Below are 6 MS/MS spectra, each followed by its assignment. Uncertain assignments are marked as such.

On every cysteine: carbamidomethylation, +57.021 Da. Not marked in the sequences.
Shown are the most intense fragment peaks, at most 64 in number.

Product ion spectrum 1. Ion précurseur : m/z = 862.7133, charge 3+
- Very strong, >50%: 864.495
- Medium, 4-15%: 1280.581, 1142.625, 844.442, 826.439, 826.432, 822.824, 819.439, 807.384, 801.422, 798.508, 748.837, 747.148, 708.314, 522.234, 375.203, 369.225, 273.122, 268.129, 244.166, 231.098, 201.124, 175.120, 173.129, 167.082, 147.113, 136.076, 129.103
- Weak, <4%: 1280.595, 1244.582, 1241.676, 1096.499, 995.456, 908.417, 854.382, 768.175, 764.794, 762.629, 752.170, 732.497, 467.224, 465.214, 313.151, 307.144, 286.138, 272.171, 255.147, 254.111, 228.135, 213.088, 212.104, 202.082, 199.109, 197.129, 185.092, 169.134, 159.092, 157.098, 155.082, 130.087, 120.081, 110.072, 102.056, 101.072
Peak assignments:
147.113  y1
307.144  y2
465.214  y4
522.234  y5
708.314  y6
807.384  y7
995.456  y9
1096.499  y10
1280.595  y12
273.122  b3
129.103  y1-H2O
130.087  y1-NH3
102.056  imm E
159.092  imm W
Candidate: ASNLEGESNSSETPSTSTVWGGTCK (90%)
Modifications: only the fixed ones
Error: -0.3 ppm
From protein: S1 RNA-binding domain-containing protein 1 (SRBD1, Q8N5C6)
Measured neutral mass: 2585.118 Da
Order not fixed by the main ion series: A1-N3, L4-T13, P14-S15, S17-T18, G22-T23

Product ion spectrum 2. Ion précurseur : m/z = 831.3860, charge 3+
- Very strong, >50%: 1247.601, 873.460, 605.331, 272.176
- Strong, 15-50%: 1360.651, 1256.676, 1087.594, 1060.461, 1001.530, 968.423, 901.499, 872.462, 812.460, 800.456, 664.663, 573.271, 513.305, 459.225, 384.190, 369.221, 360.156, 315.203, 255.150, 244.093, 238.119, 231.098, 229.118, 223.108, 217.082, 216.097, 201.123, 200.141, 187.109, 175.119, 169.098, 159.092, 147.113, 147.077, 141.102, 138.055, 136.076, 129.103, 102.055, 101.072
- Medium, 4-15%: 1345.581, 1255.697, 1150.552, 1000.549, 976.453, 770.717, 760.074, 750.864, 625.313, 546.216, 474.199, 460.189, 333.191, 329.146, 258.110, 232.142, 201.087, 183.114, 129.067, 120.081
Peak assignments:
147.113  y1
315.203  y3
513.305  y5
800.456  y8
901.499  y9
1087.594  y11
1255.697  y13
546.216  b5
129.103  y1-H2O
200.141  y2-H2O
201.123  y2-NH3
101.072  imm Q
102.055  imm E
Candidate: NSTNEMESESQPASVTSSLPTPAK (90%)
Modifications: none
Error: -0.9 ppm
From protein: NHS-like protein 1 (NHSL1, Q5SYE7)
Measured neutral mass: 2491.136 Da
Order not fixed by the main ion series: N1-E5, M6-Q11, P12-A13, S14-V15, S17-L19, P20-T21, P22-A23

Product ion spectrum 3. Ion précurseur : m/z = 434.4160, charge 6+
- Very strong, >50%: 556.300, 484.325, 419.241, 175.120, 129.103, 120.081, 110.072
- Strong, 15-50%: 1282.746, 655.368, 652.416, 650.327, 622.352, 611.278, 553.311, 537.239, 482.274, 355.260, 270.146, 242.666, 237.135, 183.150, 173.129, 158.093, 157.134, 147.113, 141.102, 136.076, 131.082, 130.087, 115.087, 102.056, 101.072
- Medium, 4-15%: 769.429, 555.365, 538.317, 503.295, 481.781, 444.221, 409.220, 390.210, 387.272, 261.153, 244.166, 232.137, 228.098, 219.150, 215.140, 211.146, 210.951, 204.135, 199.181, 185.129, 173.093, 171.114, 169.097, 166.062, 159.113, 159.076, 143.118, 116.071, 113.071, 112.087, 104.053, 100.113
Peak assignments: none made
Candidate: unassigned
Measured neutral mass: 2600.452 Da

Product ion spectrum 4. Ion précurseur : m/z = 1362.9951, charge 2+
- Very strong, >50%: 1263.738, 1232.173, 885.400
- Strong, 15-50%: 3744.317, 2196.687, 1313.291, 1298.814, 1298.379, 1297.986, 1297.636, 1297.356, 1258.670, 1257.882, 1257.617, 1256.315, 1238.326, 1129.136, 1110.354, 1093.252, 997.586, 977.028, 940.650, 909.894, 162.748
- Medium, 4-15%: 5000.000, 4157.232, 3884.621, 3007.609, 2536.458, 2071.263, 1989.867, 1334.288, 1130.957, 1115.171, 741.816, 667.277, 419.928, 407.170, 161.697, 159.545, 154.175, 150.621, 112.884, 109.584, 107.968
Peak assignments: none made
Candidate: not identified
Measured neutral mass: 2723.976 Da

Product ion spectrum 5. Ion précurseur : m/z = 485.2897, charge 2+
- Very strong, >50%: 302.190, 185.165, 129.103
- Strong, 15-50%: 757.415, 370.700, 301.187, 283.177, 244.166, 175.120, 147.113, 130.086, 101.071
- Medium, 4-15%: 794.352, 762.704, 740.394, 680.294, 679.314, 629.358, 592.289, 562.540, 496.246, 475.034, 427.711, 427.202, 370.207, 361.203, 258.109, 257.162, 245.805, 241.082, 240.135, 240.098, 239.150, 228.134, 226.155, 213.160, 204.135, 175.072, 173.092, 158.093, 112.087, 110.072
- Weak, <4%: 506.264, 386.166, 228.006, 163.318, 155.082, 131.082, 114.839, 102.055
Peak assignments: none made
Candidate: unassigned
Measured neutral mass: 968.565 Da

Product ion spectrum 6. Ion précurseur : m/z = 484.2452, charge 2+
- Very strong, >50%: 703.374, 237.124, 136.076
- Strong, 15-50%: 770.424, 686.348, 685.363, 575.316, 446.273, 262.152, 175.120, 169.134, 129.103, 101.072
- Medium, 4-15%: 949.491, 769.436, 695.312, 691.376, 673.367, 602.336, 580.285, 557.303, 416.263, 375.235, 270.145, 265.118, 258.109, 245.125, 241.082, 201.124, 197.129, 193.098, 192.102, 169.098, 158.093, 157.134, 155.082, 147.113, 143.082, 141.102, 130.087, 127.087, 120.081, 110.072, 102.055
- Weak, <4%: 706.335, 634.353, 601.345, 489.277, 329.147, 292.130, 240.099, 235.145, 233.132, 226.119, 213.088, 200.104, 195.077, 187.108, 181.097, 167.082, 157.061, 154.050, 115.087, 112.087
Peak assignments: none made
Candidate: no confident match
Measured neutral mass: 966.476 Da

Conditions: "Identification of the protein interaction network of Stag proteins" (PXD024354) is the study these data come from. The biological source of the sample is Homo sapiens. Proteins were subjected to digestion with trypsin. The experiment used Q Exactive as its mass spectrometer. Charge deconvolution was applied to those fragments whose charge was readable.